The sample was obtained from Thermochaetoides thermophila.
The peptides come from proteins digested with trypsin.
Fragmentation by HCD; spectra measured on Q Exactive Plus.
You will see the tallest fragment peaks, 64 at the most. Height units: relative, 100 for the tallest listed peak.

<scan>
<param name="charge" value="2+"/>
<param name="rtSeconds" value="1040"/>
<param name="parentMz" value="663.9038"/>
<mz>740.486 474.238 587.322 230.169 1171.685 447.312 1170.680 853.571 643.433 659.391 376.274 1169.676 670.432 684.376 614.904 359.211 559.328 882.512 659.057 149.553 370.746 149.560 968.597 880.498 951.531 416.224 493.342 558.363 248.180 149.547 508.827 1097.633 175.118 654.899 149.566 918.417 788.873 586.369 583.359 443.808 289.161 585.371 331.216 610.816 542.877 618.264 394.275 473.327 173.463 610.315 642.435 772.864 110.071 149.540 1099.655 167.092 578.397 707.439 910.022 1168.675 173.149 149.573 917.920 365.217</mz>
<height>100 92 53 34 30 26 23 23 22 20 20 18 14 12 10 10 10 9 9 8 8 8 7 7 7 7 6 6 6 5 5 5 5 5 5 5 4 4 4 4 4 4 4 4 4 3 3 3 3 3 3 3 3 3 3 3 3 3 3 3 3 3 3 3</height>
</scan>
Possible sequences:
1) (+229.16)-EDLPPVAK(+229.16) | 0.99
Molecular formula: C55[13C]8H105N11[15N]2O17; Error: -2.3 ppm; Share of listed intensity explained: 60%; Bonds covered: 6 of 7; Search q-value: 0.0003; Protein match: Nucleoporin NUP170 (NUP170, G0S7B6); Position in protein: 73-80
Fragment ions:
376.274 → y1
447.312 → y2
643.433 → y4
740.486 → y5
370.746 → y5²⁺
853.571 → y6
968.597 → y7
359.211 → b1
474.238 → b2
587.322 → b3
684.376 → b4
880.498 → b6
951.531 → b7
331.216 → a1
559.328 → a3
654.899 → precursor-H2O²⁺
365.217 → internal PPVA
230.169 → cleaved tag